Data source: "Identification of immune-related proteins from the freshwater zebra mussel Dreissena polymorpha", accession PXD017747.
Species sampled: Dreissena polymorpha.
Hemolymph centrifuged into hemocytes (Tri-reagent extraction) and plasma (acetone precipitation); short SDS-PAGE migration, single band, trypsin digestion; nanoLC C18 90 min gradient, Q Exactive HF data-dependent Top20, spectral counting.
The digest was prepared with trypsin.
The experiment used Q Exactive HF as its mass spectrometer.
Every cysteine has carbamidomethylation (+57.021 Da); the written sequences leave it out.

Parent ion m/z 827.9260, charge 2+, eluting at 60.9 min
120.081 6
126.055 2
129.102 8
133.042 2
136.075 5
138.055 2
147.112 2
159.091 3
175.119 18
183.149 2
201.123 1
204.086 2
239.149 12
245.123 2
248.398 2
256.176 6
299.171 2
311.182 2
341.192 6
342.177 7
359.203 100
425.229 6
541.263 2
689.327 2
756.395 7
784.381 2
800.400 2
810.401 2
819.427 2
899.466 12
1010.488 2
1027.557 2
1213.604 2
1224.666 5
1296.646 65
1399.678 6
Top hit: VRWWQPLSQDPSR, almost certain, 99%
Modifications: none
Elemental formula: C75H111N23O20
Precursor error: -0.1 ppm
Explained intensity: 85%
Bond coverage: 6 of 12
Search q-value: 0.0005
Ions assigned: 175.119 y1; 359.203 y3; 689.327 y6; 899.466 y8; 1213.604 y10; 1399.678 y11; 256.176 b2; 756.395 b5; 1296.646 b10; 245.123 y2-NH3; 341.192 y3-H2O; 342.177 y3-NH3; 784.381 y7-H2O; 1010.488 y9-NH3; 239.149 b2-NH3; 425.229 b3-NH3; 819.427 p-NH3^2+; 201.123 LS internal; 541.263 PLSQD internal; 159.091 imm. W